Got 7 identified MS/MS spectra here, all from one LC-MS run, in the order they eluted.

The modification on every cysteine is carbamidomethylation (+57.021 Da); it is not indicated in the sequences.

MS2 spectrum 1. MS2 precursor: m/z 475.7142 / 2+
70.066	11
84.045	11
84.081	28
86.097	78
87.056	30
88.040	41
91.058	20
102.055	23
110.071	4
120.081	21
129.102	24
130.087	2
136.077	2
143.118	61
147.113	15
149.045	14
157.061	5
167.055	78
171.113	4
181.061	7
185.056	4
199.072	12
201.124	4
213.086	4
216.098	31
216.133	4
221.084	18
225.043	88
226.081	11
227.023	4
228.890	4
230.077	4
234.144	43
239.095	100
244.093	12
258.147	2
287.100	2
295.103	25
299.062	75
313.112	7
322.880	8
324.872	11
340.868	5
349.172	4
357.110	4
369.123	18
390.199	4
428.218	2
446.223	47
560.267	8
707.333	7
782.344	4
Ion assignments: 147.113 (y1 +K); 234.144 (y2 +S); 349.172 (y3 +N[Deamidated]); 446.223 (y4 +P); 560.267 (y5 +N); 707.333 (y6 +F); 244.093 (b2 +NE); 129.102 (y1-H2O); 130.087 (y1-NH3); 216.133 (y2-H2O); 428.218 (y4-H2O); 226.081 (b2-H2O); 87.056 (a1); 216.098 (a2); 70.066 (Imm-P); 84.045 (Imm-E-H2O); 84.081 (Imm-K-NH3); 102.055 (Imm-E); 120.081 (Imm-F)
Candidate: NEFNPN[Deamidated]SK - 0.99
Modified residues: deamidation on N6; Elemental formula: C40H59N11O16; Theoretical neutral mass: 949.4141 Da; Explained intensity: 32%

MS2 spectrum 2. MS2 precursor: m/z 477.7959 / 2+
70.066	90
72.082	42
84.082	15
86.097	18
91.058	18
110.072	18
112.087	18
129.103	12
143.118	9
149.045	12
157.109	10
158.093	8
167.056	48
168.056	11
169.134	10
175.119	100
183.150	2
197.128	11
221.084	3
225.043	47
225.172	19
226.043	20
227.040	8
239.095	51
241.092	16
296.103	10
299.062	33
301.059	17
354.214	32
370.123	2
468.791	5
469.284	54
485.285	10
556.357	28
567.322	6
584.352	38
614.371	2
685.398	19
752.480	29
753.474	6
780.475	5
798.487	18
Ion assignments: 175.119 (y1 +R); 556.357 (y5); 685.398 (y6 +Q[Deamidated]); 798.487 (y7 +I); 584.352 (b5); 780.475 (b7 +PV); 157.109 (y1-H2O); 158.093 (y1-NH3); 354.214 (y3-NH3); 567.322 (b5-NH3); 752.480 (a7); 468.791 (precursor-H2O^2+); 469.284 (precursor-NH3^2+); 169.134 (PV-CO internal); 197.128 (PV internal); 70.066 (Imm-P); 72.082 (Imm-V); 84.082 (Imm-K-NH3); 86.097 (Imm-L/I); 112.087 (Imm-R-NH3)
Candidate: RIQ[Deamidated]KGPVR - 0.99
Modified residues: deamidation on Q3; Elemental formula: C41H75N15O11; Theoretical neutral mass: 953.5770 Da; Explained intensity: 60%

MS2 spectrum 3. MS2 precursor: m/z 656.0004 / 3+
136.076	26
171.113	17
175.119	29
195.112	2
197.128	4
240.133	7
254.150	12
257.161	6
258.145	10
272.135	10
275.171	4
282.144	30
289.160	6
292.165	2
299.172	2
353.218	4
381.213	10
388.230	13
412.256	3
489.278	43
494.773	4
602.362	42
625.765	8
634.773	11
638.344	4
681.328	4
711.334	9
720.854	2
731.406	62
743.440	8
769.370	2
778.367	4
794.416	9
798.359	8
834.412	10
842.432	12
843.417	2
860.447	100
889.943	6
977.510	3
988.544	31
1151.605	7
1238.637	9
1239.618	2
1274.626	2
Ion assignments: 175.119 (y1 +R); 289.160 (y2 +N); 388.230 (y3 +V); 489.278 (y4 +T); 602.362 (y5 +L); 731.406 (y6 +E); 860.447 (y7 +E); 988.544 (y8 +K); 494.773 (y8^2+); 1151.605 (y9 +Y); 1238.637 (y10 +S); 720.854 (y12^2+ +SD); 834.412 (y14^2+ +LN); 171.113 (b1 +[Acetyl]-K); 299.172 (b2 +Q); 412.256 (b3 +L); 272.135 (y2-NH3); 842.432 (y7-H2O); 843.417 (y7-NH3); 282.144 (b2-NH3); 711.334 (b6-NH3); 798.359 (b7-NH3); 240.133 (KE-H2O internal); 258.145 (KE internal); 292.165 (YK internal); 136.076 (Imm-Y)
Candidate: [Acetyl]-KQLNSDSYKEELTVNR - 0.90
Modified residues: acetylation on the N-terminus; Elemental formula: C83H136N24O31; Theoretical neutral mass: 1964.9803 Da; Explained intensity: 83%

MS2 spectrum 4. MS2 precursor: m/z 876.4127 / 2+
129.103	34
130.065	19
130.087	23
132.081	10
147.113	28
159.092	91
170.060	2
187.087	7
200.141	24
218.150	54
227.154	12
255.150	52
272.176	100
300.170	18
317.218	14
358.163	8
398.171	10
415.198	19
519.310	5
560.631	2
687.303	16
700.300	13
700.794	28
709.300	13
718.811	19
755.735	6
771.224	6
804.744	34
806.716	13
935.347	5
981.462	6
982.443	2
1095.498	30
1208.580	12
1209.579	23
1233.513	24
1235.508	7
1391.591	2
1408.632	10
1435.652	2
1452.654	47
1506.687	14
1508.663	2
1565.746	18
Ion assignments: 147.113 (y1 +K); 218.150 (y2 +A); 317.218 (y3 +V); 519.310 (y5 +TT); 981.462 (y9); 1095.498 (y10 +N); 1208.580 (y11 +L); 1452.654 (y13 +DE); 1565.746 (y14 +L); 300.170 (b2 +WL); 415.198 (b3 +D); 1233.513 (b10); 129.103 (y1-H2O); 130.087 (y1-NH3); 709.300 (b12-H2O^2+); 272.176 (a2); 358.163 (LDE internal); 159.092 (Imm-W)
Candidate: WLDELNTHSDTTVAK, carrying a sodium ion in place of a proton (+21.982 Da) at an undetermined site - 0.90
Protein: Ras-related protein RABA5c (RABA5C, P28187); Protein's organism: Arabidopsis thaliana

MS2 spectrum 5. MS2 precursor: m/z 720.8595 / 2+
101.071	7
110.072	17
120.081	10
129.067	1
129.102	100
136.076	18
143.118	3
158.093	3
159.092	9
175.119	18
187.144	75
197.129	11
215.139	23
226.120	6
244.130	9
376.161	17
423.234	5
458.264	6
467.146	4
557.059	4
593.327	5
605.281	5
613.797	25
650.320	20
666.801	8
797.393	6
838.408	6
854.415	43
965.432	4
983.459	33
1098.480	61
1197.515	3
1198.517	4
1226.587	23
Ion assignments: 175.119 (y1 +R); 650.320 (y5); 797.393 (y6 +F); 854.415 (y7 +G); 983.459 (y8 +E); 1098.480 (y9 +D); 1226.587 (y10 +K); 613.797 (y10^2+); 215.139 (b2 +TI); 458.264 (b4 +KD); 158.093 (y1-NH3); 376.161 (y2-NH3); 965.432 (y8-H2O); 605.281 (y10-NH3^2+); 197.129 (b2-H2O); 187.144 (a2); 244.130 (KD internal); 120.081 (Imm-F); 159.092 (Imm-W)
Candidate: TIKDEGFGSLW[Dioxidation]R - 0.90
Modified residues: dioxidation on W11; Elemental formula: C64H97N17O21; Theoretical neutral mass: 1439.7045 Da; Explained intensity: 68%

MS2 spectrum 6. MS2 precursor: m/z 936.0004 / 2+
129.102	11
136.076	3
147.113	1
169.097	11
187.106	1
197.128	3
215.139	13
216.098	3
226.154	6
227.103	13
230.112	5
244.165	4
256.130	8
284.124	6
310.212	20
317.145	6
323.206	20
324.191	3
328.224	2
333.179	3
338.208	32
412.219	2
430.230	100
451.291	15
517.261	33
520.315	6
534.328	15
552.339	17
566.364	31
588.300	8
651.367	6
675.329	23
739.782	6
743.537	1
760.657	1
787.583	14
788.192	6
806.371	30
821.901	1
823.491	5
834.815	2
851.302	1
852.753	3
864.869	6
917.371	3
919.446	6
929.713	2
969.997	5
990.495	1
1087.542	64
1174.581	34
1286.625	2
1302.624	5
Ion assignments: 147.113 (y1 +K); 333.179 (y3 +GQ[Deamidated]); 430.230 (y4 +P); 517.261 (y5 +S); 588.300 (y6 +A); 675.329 (y7 +S); 806.371 (y8 +M); 919.446 (y9 +I); 990.495 (y10 +A); 1087.542 (y11 +P); 1174.581 (y12 +S); 1302.624 (y13 +Q); 129.102 (y1-H2O); 412.219 (y4-H2O); 338.208 (b3-NH3); 451.291 (b4-NH3); 552.339 (b5-NH3); 169.097 (PA internal); 197.128 (LT-H2O internal); 215.139 (LT internal); 216.098 (QS internal); 230.112 (TQ internal); 256.130 (SPA internal); 284.124 (PGQ[Deamidated] internal); 310.212 (LLT-H2O internal); 317.145 (TQS internal); 328.224 (LLT internal)
Candidate: QILLTQSPAIMSASPGQ[Deamidated]K - 0.95
Modified residues: deamidation on Q17; Elemental formula: C81H139N21O27S; Theoretical neutral mass: 1869.9870 Da; Explained intensity: 73%

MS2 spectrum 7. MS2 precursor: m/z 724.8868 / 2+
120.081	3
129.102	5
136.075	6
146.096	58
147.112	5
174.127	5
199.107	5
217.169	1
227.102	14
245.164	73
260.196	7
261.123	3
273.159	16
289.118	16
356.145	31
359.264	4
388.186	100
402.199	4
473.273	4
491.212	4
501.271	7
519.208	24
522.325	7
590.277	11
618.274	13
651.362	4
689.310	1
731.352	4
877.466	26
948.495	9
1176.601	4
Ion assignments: 147.112 (y1 +K); 260.196 (y2 +L); 359.264 (y3 +V); 522.325 (y4 +Y); 651.362 (y5 +E); 877.466 (y7 +PE); 948.495 (y8 +A); 1176.601 (y10 +DL); 273.159 (b2 +[Delta:H(2)C(2)]-VF); 388.186 (b3 +D); 501.271 (b4 +L); 129.102 (y1-H2O); 245.164 (a2); 473.273 (a4); 199.107 (PE-CO internal); 227.102 (PE internal); 356.145 (PEE internal); 519.208 (PEEY internal); 618.274 (PEEYV internal); 120.081 (Imm-F); 136.075 (Imm-Y)
Candidate: [Delta:H(2)C(2)]-VFDLAPEEYVLK - 0.85
Modified residues: an acetaldehyde adduct on the N-terminus; Theoretical neutral mass: 1447.7599 Da; Explained intensity: 77%

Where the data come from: The biological source of the sample is Arabidopsis thaliana. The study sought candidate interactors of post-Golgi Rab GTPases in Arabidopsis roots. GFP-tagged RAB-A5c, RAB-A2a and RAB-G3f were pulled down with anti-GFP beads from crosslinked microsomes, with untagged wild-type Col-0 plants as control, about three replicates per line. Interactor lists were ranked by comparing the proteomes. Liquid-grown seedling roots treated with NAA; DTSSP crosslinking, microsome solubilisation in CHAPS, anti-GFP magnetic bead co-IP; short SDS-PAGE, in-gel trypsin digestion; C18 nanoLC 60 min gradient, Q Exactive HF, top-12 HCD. Digestion enzyme: trypsin.